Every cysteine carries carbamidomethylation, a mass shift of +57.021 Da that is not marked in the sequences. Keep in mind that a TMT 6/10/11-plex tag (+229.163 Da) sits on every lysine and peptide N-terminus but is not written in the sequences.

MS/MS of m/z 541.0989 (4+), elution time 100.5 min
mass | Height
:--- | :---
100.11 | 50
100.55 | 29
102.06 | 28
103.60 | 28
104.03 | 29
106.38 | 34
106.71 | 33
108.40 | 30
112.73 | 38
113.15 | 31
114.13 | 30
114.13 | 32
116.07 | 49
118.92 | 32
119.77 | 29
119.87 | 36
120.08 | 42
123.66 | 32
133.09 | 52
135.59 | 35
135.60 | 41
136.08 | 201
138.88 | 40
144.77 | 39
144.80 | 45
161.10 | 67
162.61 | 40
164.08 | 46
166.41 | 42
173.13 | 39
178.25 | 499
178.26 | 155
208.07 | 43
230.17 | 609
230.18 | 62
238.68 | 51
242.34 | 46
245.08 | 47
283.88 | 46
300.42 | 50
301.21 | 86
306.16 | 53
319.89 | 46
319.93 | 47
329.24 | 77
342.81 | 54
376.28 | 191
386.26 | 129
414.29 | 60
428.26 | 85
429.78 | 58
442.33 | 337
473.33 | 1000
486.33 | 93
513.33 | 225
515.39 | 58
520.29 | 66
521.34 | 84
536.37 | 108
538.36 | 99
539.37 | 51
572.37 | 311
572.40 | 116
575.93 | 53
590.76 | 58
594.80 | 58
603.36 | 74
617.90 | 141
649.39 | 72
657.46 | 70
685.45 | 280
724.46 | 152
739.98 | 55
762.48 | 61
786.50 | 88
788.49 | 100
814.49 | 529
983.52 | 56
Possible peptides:
1. ALTGLEIYKQLPK	near certain, 99%
PTMs: only the fixed ones | Elemental formula: C93[13C]12H176N19[15N]3O25 | Calculated mass: 2160.3491 Da | Share of listed intensity explained: 50% | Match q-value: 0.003 | Protein: CO dehydrogenase/acetyl-CoA synthase delta subunit, TIM barrel (Dhaf_2796, B8FXA1) | Residues: 2-14 | Observed mass: 2160.366 Da | Order not fixed by the main ion series: T3-G4
Fragment ions: 102.06 (imm E) | 136.08 (imm Y) | 230.17 (whole tag) | 301.21 (b1) | 376.28 (y1) | 414.29 (b2) | 473.33 (y2) | 536.37 (y5++) | 572.37 (b4) | 617.90 (y6++) | 649.39 (internal YKQ) | 657.46 (a5) | 685.45 (b5) | 724.46 (b9++) | 762.48 (internal IYKQ) | 786.50 (a6) | 788.49 (b10++) | 814.49 (b6)

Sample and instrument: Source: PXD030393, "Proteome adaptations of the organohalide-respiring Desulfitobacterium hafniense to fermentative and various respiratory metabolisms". This one is from Desulfitobacterium hafniense DCB-2. Conditions of this sample: strain: DCB-2; material: cells; extract: OFF-Gel peptide fraction; fraction: 11. Digestion: trypsin. Run on Orbitrap Fusion Lumos, fragmented with HCD.